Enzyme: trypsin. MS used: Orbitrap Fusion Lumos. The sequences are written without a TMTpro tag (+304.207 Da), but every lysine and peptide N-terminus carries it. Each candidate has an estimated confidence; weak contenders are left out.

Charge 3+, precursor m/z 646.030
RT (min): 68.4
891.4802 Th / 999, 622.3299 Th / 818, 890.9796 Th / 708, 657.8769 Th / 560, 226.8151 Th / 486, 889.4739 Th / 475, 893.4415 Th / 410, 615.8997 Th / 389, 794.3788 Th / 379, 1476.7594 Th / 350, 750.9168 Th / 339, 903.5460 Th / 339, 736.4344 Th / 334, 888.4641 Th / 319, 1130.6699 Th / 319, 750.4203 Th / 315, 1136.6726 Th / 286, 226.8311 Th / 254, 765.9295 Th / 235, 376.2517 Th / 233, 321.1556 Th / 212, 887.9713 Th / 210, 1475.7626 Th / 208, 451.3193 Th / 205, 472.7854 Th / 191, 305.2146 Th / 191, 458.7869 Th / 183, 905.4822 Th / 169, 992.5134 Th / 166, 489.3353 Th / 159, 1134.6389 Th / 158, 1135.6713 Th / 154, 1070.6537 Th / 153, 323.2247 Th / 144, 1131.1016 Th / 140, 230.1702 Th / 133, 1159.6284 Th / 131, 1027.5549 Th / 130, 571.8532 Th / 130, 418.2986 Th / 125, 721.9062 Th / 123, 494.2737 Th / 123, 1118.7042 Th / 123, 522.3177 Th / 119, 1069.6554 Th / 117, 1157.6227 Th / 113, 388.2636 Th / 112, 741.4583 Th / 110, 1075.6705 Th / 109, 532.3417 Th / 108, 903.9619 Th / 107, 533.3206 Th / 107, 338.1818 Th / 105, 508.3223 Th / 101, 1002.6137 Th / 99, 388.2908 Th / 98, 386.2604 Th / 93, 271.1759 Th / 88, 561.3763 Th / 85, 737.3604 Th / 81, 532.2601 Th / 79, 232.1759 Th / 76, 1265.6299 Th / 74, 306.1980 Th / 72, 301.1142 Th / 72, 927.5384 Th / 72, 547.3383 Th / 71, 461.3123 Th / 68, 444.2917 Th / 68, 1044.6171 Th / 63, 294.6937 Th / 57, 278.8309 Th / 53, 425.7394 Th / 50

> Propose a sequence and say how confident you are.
{"RPLSWVVGDQGVYR": "very strong"}

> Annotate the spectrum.
338.1818	y2
494.2737	y4
622.3299	y5
737.3604	y6
794.3788	y7
893.4415	y8
992.5134	y9
1265.6299	y11
1475.7626	y13
461.3123	b1
472.7854	b5^2
522.3177	b6^2
571.8532	b7^2
657.8769	b9^2
721.9062	b10^2
750.4203	b11^2
321.1556	y2-NH3
271.1759	b2-NH3^2
741.4583	b4-NH3
927.5384	b5-NH3
301.1142	int GDQ
305.2146	intact tag
750.9168	b11^2+i
1476.7594	y13+i